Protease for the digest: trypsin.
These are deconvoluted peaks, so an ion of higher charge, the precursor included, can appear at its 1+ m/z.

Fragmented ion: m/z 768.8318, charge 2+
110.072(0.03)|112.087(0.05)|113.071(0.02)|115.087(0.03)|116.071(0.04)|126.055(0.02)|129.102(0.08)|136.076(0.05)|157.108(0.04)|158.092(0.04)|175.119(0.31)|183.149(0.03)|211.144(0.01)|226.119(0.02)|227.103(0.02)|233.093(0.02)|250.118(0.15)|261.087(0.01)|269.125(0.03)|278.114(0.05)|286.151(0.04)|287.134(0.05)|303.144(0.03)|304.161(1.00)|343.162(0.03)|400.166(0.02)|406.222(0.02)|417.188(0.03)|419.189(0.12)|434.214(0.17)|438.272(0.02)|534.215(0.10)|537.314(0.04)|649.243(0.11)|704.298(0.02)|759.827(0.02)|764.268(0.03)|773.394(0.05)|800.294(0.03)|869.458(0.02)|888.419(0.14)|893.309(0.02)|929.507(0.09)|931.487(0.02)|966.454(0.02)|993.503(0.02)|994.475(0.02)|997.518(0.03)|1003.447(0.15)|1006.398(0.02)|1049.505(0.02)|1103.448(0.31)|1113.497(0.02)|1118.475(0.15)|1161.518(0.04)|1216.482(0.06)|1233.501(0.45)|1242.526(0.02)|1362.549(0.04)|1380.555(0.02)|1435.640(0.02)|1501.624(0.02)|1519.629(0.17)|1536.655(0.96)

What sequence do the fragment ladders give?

From precursor m/z 768.8318 and charge 2+, the neutral mass comes to 1535.649 Da.

The y-ion series, read from the C-terminus, with a start of 19.018 (water plus a proton):
y1 175.119: +156.101 = R
y2 304.161: +129.042 = E
y3 419.189: +115.028 = D
y4 534.215: +115.026 = D
y5 649.243: +115.028 = D
y6 764.268: +115.025 = D
y7 893.309: +129.041 = E
y8 1006.398: +113.089 = L/I
y9 1103.448: +97.050 = P
Whole peptide (MH+) minus the last y ion: 433.21 = a stretch that the mass alone does not identify

b series (read from the N-terminus; start 1.007, a proton):
b2 278.114: +277.107 = a gap that fits N + Y (order open)
b3 434.214: +156.100 = R
b ion 773.394: +339.180 = a stretch that the mass alone does not identify
b ion 888.419: +115.025 = D
b ion 1003.447: +115.028 = D
b ion 1118.475: +115.028 = D
b ion 1233.501: +115.026 = D
b ion 1362.549: +129.048 = E
Delta (MH+ - H2O - last b): 156.10 = R

Together the steps give <gap 277.107>RPLEDDDDER, with each open stretch written as its mass. Read L as L or I.

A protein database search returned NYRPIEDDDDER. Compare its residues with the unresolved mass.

- NY: calculated 277.106, observed 277.107
Total: 1535.649 Da calculated, 1535.649 Da from the precursor.

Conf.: 0.99
Peaks accounted for: immonium R-17 (112.09), immonium Y (136.08), y1-18 (157.11), y1-17 (158.09), y1 (175.12), int(PI-28) (183.15), int(PI) (211.14), a2 (250.12), b2-17 (261.09), b2 (278.11), y2-18 (286.15), y2-17 (287.13), y2 (304.16), a3 (406.22), b3-17 (417.19), y3 (419.19), b3 (434.21), y4 (534.22), y5 (649.24), precursor-18^2 (759.83), y6 (764.27), b6 (773.39), b7 (888.42), y7 (893.31), b8 (1003.45), y8 (1006.40), y9 (1103.45), b9 (1118.48), b10-17 (1216.48), b10 (1233.50), y10-17 (1242.53), b11 (1362.55), precursor (1536.66)